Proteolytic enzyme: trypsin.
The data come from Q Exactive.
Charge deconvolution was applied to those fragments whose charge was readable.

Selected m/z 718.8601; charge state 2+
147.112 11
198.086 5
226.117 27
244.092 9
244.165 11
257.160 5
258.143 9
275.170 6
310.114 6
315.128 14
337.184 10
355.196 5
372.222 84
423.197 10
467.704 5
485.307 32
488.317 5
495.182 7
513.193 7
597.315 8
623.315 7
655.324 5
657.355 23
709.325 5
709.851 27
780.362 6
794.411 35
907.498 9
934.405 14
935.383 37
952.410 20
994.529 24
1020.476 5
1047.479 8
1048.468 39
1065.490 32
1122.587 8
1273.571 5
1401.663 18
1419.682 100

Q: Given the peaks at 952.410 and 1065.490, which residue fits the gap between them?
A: It works out to 113.080, which fits leucine or isoleucine (L/I) (residue mass 113.084).

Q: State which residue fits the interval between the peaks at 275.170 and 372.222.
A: The step is 97.052; proline (P) has residue mass 97.053 and matches it.

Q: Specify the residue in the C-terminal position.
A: Lysine [K].

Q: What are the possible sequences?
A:
* QDAQSLHGDIPQK | secure, 99%

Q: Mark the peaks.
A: {"147.112": "y1", "275.170": "y2", "372.222": "y3", "485.307": "y4", "657.355": "y6", "794.411": "y7", "907.498": "y8", "994.529": "y9", "1122.587": "y10", "597.315": "y11^2", "244.092": "b2", "315.128": "b3", "780.362": "b7", "952.410": "b9", "1065.490": "b10", "257.160": "y2-18", "258.143": "y2-17", "355.196": "y3-17", "513.193": "b5-17", "934.405": "b9-18", "935.383": "b9-17", "467.704": "b9-18^2", "1047.479": "b10-18", "1048.468": "b10-17", "1273.571": "b12-17", "709.851": "p-18^2", "226.117": "internal-PQ", "310.114": "internal-HGD", "423.197": "internal-LHGD"}

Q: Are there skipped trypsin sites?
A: None.

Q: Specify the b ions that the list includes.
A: b2, b3, b7, b9 and b10.

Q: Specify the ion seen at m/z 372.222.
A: m/z 372.222 is assigned as y3, that is, the last 3 residues (PQK), charge 1+.